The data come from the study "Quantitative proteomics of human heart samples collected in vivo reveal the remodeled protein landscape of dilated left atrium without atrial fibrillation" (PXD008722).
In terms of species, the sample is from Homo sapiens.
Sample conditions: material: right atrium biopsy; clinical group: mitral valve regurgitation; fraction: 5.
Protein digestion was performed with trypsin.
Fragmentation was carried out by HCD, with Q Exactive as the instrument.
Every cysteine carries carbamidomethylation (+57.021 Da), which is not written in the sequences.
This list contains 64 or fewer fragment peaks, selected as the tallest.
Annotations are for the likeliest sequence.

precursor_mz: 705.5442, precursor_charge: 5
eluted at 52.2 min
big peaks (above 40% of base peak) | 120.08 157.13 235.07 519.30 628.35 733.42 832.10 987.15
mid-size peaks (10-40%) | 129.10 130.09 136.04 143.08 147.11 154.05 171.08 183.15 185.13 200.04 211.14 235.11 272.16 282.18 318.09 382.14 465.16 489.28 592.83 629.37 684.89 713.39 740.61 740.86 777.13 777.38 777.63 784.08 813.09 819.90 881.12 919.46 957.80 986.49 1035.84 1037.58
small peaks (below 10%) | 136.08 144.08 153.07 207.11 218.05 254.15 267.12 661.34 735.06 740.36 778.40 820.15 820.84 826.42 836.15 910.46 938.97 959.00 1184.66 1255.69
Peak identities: 147.11 = y1 | 713.39 = y8 | 1037.58 = y11 | 519.30 = y11 2+ | 1184.66 = y12 | 592.83 = y12 2+ | 1255.69 = y13 | 628.35 = y13 2+ | 684.89 = y14 2+ | 733.42 = y15 2+ | 489.28 = y15 3+ | 185.13 = b2 | 272.16 = b3 | 129.10 = y1-H2O | 130.09 = y1-NH3 | 254.15 = b3-H2O | 157.13 = a2 | 183.15 = int. PL-CO | 207.11 = int. FS-CO | 211.14 = int. PL | 235.11 = int. FS | 282.18 = int. PLA | 318.09 = int. SDD | 382.14 = int. SFM[+15.9949] | 465.16 = int. FSDD | 120.08 = F immonium
Suggested sequence: ALSMFSDDFGSFM[+15.9949]RPHSEPLAFPARPGGAGNIK, uncertain, 55% / ALSM[+15.9949]FSDDFGSFMRPHSEPLAFPARPGGAGNIK, outside chance, 30%
The fragments leave the site open.
From protein: Heat shock protein beta-7 (HSPB7, Q9UBY9)
Location: 44-76
Organism: Homo sapiens